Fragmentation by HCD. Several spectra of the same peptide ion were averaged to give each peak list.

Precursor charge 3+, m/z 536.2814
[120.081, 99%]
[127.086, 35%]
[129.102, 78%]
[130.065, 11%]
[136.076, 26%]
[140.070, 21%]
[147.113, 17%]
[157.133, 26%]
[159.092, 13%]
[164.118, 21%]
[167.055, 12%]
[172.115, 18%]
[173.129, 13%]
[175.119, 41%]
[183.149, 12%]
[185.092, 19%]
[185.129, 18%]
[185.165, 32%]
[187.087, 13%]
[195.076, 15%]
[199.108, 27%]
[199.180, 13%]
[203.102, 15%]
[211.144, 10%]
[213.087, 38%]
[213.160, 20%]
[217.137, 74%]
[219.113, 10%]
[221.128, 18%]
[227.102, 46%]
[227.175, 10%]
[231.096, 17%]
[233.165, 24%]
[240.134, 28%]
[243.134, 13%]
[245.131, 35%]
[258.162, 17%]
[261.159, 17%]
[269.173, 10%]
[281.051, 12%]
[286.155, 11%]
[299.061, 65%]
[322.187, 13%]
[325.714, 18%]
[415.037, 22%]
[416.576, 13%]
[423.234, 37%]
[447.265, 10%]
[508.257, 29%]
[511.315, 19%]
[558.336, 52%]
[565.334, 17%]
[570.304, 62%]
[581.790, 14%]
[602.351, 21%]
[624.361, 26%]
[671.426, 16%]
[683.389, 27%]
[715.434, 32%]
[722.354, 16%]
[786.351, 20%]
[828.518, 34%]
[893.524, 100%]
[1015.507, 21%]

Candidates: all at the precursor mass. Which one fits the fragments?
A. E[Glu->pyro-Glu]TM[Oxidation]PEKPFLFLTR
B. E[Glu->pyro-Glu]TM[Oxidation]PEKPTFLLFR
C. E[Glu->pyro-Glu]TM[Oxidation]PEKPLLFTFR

C: E[Glu->pyro-Glu]TM[Oxidation]PEKPLLFTFR. Matched b and y ions per candidate: 6 for A, 7 for B and 10 for C.

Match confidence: very strong, 99%
Peak annotations: 120.081 (imm F), 175.119 (y1), 185.092 (a2), 195.076 (b2-H2O), 213.087 (b2), 322.187 (y2), 416.576 (y10^3), 423.234 (y3), 447.265 (y7^2), 511.315 (y8^2), 565.334 (int. PEKPL), 570.304 (y4), 624.361 (y10^2), 683.389 (y5), 893.524 (y7)